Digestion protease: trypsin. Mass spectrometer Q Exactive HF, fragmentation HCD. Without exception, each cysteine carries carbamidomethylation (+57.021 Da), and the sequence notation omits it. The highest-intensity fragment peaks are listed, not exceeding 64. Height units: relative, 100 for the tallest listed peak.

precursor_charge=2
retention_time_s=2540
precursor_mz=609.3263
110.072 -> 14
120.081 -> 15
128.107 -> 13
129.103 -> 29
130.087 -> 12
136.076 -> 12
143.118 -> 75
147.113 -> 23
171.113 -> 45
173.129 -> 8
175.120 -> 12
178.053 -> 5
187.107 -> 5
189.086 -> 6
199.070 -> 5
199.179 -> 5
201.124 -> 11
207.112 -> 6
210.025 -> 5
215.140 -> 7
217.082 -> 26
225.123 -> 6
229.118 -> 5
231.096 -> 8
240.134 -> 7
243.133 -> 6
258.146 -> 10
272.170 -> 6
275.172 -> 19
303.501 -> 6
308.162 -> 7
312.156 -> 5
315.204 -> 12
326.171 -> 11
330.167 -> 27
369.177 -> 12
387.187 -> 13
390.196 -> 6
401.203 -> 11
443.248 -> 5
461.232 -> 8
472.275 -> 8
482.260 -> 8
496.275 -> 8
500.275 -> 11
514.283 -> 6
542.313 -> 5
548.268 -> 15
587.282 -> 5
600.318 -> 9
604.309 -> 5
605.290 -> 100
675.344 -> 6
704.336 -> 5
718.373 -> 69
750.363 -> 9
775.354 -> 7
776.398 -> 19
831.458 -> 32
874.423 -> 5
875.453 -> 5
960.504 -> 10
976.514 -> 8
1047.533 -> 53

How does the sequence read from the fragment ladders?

The neutral mass is 1216.638 Da for the 2+ precursor at m/z 609.3263.

The y ladder begins at 19.018 (water plus a proton) and is read from the C-terminus:
y1 147.113: +128.095 = K
y ion 275.172: +128.059 = a gap (could be Q, or A + G, in either order)
y ion 390.196: +115.024 = D
y ion 461.232: +71.036 = A
y ion 548.268: +87.036 = S
y ion 605.290: +57.022 = G
y ion 718.373: +113.083 = L/I
y ion 831.458: +113.085 = L/I
y ion 960.504: +129.046 = E
y ion 1047.533: +87.029 = S
The last y ion falls 170.11 short of MH+, which corresponds to a gap (could be A + V, or G + L/I, in either order)

For the b series, read from the N-terminus and start from a proton (1.007):
b2 171.113: +170.106 = a gap (could be A + V, or G + L/I, in either order)
b3 258.146: +87.033 = S
b4 387.187: +129.041 = E
b5 500.275: +113.088 = L/I

Reading, N- to C-terminus: <gap 170.106>SELLGSAD<gap 128.059>K (unresolved stretches are given as masses). Mass does not tell L from I, so L stands for either.

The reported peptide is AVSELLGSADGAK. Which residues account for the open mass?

AV accounts for the 170.106 gap (calc. 170.106).
GA accounts for the 128.059 gap (calc. 128.059).
The whole peptide comes to 1216.630 Da, against 1216.638 measured.

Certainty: very high, 99%
Marked peaks:
605.290: y7+
143.118: a2+
718.373: y8+
1047.533: y11+
171.113: b2+
831.458: y9+
129.103: y1-H2O+
330.167: internal-SEL
217.082: internal-SE
147.113: y1+
275.172: y3+
548.268: y6+
387.187: b4+
130.087: y1-NH3+
369.177: b4-H2O+
500.275: b5+
201.124: y2-NH3+
960.504: y10+
258.146: b3+
600.318: prec-H2O++
482.260: b5-H2O+
472.275: a5+
461.232: y5+
215.140: internal-EL-CO
240.134: b3-H2O+
243.133: internal-EL
390.196: y4+
225.123: internal-EL-H2O
189.086: internal-SE-CO
187.107: internal-VS
312.156: internal-SEL-H2O
587.282: y7-H2O+
443.248: internal-SELL
199.070: internal-SE-H2O